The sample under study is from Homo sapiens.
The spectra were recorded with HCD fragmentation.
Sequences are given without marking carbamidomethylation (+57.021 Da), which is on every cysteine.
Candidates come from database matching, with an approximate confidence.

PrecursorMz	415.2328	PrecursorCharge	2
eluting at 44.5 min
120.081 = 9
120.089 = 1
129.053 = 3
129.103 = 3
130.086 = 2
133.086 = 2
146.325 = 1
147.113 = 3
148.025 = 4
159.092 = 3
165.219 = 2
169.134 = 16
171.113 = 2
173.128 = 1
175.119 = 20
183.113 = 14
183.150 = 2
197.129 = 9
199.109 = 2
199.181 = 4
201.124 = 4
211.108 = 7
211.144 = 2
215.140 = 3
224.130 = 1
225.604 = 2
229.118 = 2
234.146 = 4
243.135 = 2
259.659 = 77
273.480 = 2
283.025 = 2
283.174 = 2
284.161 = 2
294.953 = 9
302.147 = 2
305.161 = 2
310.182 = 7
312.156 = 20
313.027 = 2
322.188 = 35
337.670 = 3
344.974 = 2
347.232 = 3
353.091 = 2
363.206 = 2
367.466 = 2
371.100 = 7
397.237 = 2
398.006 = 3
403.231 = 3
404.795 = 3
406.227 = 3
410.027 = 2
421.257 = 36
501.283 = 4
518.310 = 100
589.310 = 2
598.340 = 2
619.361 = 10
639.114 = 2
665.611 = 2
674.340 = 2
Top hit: (pyro)-QVTPVFR, near certain, 98%
Theoretical neutral mass: 828.4494 Da
Precursor mass error: +2.0 ppm
Share of listed intensity explained: 78%
Cleavages seen: 5 of 6
Source protein: Interleukin-12 receptor subunit beta-2 (IL12RB2, Q99665)
Location: 713-719
Taxon: Homo sapiens
Fragment assignments:
  120.081 immonium F
  169.134 internal PV-CO
  171.113 internal TP-CO
  173.128 internal VT-CO
  175.119 y1
  183.113 a2
  197.129 internal PV
  199.109 internal TP
  201.124 internal VT
  211.108 b2
  259.659 y4^2
  284.161 a3
  305.161 y2-NH3
  310.182 y5^2
  312.156 b3
  322.188 y2
  406.227 precursor-H2O^2
  421.257 y3
  501.283 y4-NH3
  518.310 y4
  619.361 y5